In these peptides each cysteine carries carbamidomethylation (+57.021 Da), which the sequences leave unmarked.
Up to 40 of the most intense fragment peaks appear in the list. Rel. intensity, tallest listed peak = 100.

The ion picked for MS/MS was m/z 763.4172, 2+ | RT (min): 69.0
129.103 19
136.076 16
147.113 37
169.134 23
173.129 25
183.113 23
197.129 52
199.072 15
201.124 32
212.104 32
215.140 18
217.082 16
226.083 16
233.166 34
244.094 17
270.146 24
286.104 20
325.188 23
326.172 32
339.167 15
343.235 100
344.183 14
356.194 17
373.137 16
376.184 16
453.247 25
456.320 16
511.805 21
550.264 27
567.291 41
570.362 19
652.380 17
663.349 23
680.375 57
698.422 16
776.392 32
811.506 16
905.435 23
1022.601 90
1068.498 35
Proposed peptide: LSSSEPNLQNIPVK
Estimated probability: 0.99
Modified residues: none | Calculated monoisotopic mass: 1524.8148 Da | Precursor mass error: +3.3 ppm | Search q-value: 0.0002 | Order taken from the database: L1-S2, S3-E5, P6-N7, P12-V13
Matched peaks:
129.103 19 y1-H2O
136.076 16 none
147.113 37 y1
169.134 23 none
173.129 25 a2
183.113 23 b2-H2O
197.129 52 none
199.072 15 none
201.124 32 b2
212.104 32 none
215.140 18 none
217.082 16 none
226.083 16 none
233.166 34 none
244.094 17 none
270.146 24 b3-H2O
286.104 20 none
325.188 23 internal-PNL
326.172 32 none
339.167 15 none
343.235 100 y3
344.183 14 none
356.194 17 internal-NLQ
373.137 16 none
376.184 16 none
453.247 25 internal-PNLQ
456.320 16 y4
511.805 21 y9++
550.264 27 none
567.291 41 internal-PNLQN
570.362 19 y5
652.380 17 none
663.349 23 none
680.375 57 internal-PNLQNI
698.422 16 y6
776.392 32 none
811.506 16 y7
905.435 23 none
1022.601 90 y9
1068.498 35 none

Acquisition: Taxonomy: Fusobacterium nucleatum subsp. nucleatum ATCC 23726. Sample details: strain: ATCC 23726; material: cells; genome: NZ_CP028109.1. Proteins were subjected to digestion with trypsin. The spectra come from Orbitrap Fusion, and fragmentation was by HCD.